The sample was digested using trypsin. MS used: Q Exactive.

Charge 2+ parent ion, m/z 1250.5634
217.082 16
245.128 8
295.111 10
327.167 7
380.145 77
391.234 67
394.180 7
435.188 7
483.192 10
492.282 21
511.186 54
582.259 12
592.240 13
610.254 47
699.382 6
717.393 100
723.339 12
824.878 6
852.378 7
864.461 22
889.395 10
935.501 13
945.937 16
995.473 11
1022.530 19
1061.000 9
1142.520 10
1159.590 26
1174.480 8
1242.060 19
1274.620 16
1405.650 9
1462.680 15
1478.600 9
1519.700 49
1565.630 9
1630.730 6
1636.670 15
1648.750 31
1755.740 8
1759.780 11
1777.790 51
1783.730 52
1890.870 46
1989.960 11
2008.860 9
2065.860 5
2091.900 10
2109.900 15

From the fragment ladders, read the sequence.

The neutral mass of the precursor (m/z 1250.5634, 2+) is 2499.112 Da.

y series, C-terminal residue first, counted from water plus a proton (19.018):
y? 391.234: +372.216 = a gap, not read here
y? 492.282: +101.048 = T
y? 717.393: +225.111 = a mass that would fit P + Q
y? 864.461: +147.068 = F
y? 935.501: +71.040 = A
y? 1022.530: +87.029 = S
y? 1159.590: +137.060 = H
y? 1274.620: +115.030 = perhaps D
y? 1405.650: +131.030 = M
y? 1462.680: +57.030 = G
y? 1519.700: +57.020 = G
y? 1648.750: +129.050 = E
y? 1777.790: +129.040 = E
y? 1890.870: +113.080 = L/I
Interval from the last y ion to the full peptide (MH+): 609.25 = a gap, not read here

b ions read from the N-terminal end; the starting point is a proton (1.007):
b2 217.082: +216.075 = a mass that would fit C + L/I, or D + T, or E + S
b3 380.145: +163.063 = Y
b4 511.186: +131.041 = M
b5 610.254: +99.068 = V
b6 723.339: +113.085 = L/I
b7 852.378: +129.039 = E
b? 1478.600: +626.222 = a gap, not read here
b? 1565.630: +87.030 = S
b? 1636.670: +71.040 = A
b? 1783.730: +147.060 = F
b? 2008.860: +225.130 = a mass that would fit K + P, or P + Q
b? 2109.900: +101.040 = T
Difference between MH+ less water and the last b ion: 372.21 = a gap, not read here

Partial sequence: [216.075]YMVLEEGGM[115.030]HSAF[225.130]T[372.216]. Read L as L or I.

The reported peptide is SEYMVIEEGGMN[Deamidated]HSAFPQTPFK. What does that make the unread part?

216.075: SE, 216.075 by calculation
115.030: N[Deamidated], 115.027 by calculation
225.130: PQ, 225.111 by calculation
372.216: PFK, 372.216 by calculation
Total: 2499.109 Da calculated, 2499.112 Da from the precursor.

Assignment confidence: 99%
What each peak is: y6+ (717.393), b3+ (380.145), y3+ (391.234), b4+ (511.186), b16+ (1783.730), y16+ (1777.790), y14+ (1519.700), b5+ (610.254), y17+ (1890.870), y15+ (1648.750), y10+ (1159.590), y7+ (864.461), y4+ (492.282), y9+ (1022.530), precursor-NH3++ (1242.060), b2+ (217.082), y17++ (945.937), y11+ (1274.620), y13+ (1462.680), b15+ (1636.670), b19+ (2109.900), b5-H2O+ (592.240), y8+ (935.501), a5+ (582.259), b6+ (723.339), y18++ (995.473), y16-H2O+ (1759.780), y18+ (1989.960), int(YM) (295.111), a4+ (483.192), y16++ (889.395), y20++ (1142.520), b19-H2O+ (2091.900), y19++ (1061.000), y12+ (1405.650), b13+ (1478.600), b14+ (1565.630), b18+ (2008.860), int(FP) (245.128), a16+ (1755.740), int(PQT) (327.167), int(YMV) (394.180), b7+ (852.378), y6-H2O+ (699.382), y15++ (824.878), y15-H2O+ (1630.730)